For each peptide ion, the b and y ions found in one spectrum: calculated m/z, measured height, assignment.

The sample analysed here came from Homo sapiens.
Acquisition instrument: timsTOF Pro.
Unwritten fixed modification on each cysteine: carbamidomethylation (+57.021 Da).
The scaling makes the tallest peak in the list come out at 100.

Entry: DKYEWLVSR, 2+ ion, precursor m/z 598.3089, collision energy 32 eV
244.129 (100) b2
262.151 (28) y2
361.219 (54) y3
474.303 (33) y4
536.235 (20) b4
660.383 (5) y5
722.314 (43) b5
789.425 (42) y6
952.489 (51) y7

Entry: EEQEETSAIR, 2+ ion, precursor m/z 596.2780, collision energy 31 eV
288.203 (53) y2
359.240 (98) y3
446.272 (74) y4
547.320 (53) y5
645.236 (56) b5
676.362 (100) y6
805.405 (56) y7
833.316 (41) b7
933.464 (63) y8

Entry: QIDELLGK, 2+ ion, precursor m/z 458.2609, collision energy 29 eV
317.218 (50) y3
357.177 (41) b3
430.302 (39) y4
486.219 (56) b4
559.345 (42) y5
599.304 (33) b5
674.372 (100) y6
787.456 (41) y7

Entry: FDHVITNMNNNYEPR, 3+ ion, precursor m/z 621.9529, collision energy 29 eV
357.184 (46) b6^2
396.685 (62) y6^2
400.162 (55) b3
401.214 (71) y3
499.230 (99) b4
519.227 (64) y8^2
564.278 (81) y4
576.249 (31) y9^2
593.769 (93) b10^2
612.314 (60) b5
678.321 (100) y5
683.314 (48) y11^2
713.362 (53) b6
732.322 (94) b12^2
792.363 (73) y6
827.405 (51) b7
906.406 (52) y7
958.445 (48) b8
1037.447 (27) y8
1072.488 (49) b9
1186.531 (36) b10

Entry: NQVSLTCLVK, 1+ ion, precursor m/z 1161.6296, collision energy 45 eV
519.296 (78) y4
620.344 (67) y5
803.372 (100) b7
820.460 (69) y7
916.456 (59) b8